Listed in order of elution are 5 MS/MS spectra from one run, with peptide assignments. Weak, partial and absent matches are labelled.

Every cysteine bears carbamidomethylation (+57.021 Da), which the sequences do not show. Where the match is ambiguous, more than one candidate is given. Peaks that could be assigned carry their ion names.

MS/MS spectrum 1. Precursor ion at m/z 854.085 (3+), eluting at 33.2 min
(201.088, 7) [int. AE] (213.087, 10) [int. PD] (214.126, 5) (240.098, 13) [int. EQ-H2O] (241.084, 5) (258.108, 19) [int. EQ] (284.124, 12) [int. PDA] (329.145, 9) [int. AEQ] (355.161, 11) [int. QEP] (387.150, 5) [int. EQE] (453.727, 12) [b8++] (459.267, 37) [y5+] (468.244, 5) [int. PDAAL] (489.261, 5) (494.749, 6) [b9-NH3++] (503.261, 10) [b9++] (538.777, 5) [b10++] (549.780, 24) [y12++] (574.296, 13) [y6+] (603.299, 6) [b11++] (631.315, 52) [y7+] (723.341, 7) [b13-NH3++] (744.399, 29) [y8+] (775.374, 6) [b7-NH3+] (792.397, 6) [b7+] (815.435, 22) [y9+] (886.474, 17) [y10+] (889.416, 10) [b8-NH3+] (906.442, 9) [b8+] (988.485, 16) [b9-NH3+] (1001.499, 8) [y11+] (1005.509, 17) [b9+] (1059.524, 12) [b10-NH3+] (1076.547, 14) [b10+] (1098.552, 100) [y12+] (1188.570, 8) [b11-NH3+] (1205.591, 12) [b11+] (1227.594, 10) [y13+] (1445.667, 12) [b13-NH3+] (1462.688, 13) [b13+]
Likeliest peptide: QLGHNLENVAEQEPDAALGN(+0.98)GGLGR, 99%
Calculated monoisotopic mass: 2559.2314 Da
Bonds covered: 14 of 24

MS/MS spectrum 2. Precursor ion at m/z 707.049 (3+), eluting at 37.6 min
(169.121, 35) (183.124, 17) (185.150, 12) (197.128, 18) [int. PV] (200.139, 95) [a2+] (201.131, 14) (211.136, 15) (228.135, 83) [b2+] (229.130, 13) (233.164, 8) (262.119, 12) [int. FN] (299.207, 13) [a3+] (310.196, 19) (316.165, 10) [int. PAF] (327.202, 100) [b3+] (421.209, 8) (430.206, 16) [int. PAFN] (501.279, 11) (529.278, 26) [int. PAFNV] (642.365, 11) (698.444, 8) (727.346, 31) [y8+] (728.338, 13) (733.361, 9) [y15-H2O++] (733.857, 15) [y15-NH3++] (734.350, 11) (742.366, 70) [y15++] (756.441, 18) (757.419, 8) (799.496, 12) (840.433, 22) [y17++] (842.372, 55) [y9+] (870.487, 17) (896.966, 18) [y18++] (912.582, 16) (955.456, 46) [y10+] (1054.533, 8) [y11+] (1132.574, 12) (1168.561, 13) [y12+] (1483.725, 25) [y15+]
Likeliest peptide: NLVLPVPAFNVIN(+0.98)GGSHAGNK, 85%; else another sequence or form, 15%
Calculated monoisotopic mass: 2118.1222 Da
Bonds covered: 9 of 20

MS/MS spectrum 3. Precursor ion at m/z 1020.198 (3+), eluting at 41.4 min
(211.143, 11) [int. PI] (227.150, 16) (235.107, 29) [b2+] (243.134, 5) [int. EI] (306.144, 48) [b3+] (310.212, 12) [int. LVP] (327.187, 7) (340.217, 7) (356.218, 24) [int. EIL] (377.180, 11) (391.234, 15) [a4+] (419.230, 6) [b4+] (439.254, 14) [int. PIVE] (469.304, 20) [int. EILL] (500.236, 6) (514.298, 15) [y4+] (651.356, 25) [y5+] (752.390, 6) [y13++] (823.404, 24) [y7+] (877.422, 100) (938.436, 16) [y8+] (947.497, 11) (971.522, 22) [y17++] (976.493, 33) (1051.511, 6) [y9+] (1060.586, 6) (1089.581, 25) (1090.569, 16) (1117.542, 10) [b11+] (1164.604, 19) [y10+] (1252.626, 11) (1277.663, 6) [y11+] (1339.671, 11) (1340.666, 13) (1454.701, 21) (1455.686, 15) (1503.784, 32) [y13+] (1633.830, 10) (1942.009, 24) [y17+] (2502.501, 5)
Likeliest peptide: YAAIAQDN(+0.98)GLVPIVEPEILLDGDHPIER, 80%; else another sequence or form, 20%

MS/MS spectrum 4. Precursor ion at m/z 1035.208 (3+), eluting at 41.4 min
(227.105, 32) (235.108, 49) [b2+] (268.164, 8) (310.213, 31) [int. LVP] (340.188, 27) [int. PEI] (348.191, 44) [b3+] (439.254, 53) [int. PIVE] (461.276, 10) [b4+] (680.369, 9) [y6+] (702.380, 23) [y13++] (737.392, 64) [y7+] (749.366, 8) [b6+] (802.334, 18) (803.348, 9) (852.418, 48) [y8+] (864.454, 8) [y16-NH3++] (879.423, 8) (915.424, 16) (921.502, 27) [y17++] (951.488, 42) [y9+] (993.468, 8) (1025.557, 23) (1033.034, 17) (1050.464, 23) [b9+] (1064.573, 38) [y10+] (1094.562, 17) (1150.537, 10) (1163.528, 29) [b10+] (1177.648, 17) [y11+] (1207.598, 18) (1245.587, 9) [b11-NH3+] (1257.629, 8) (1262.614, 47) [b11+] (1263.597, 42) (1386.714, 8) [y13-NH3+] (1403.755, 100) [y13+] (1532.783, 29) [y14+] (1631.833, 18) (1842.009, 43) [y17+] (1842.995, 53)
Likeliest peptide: YAIICQEN(+0.98)GLVPIVEPEILVDGPHDIAK, 90%
Calculated monoisotopic mass: 3102.5947 Da
Bonds covered: 15 of 27

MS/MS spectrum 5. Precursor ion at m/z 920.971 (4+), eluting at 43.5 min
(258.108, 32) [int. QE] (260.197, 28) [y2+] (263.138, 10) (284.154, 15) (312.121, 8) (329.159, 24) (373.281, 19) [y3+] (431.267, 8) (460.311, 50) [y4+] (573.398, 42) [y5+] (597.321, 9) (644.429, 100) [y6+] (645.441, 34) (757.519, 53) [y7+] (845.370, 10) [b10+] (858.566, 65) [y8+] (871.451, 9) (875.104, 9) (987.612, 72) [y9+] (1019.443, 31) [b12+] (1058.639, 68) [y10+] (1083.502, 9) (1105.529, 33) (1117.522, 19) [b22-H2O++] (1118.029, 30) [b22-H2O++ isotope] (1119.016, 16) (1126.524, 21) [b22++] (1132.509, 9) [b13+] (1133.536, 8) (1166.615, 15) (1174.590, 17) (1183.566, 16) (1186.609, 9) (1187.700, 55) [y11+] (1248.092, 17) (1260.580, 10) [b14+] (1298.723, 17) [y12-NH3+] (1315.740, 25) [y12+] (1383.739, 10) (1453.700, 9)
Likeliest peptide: AIGSGSEGADSSLQEQYNKDLTLQEAETIALSILK selected as M+1, 90%
Calculated monoisotopic mass: 3678.8476 Da
Bonds covered: 16 of 34

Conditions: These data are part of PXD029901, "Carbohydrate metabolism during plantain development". Origin (species): Musa AAB Group. Lyophilized fruit pulp; phenol extraction with ammonium acetate precipitation; 20 µg protein trypsin digested, C18 spin column cleanup; Ultimate 3000 UPLC with Q Exactive Orbitrap; label-free quantification in Progenesis with Mascot search. Conditions of this sample: material: fruit pulp; extract: phenol extraction, ammonium acetate precipitation, tryptic digest. Proteins were subjected to digestion with trypsin. The instrument in this experiment was Q Exactive.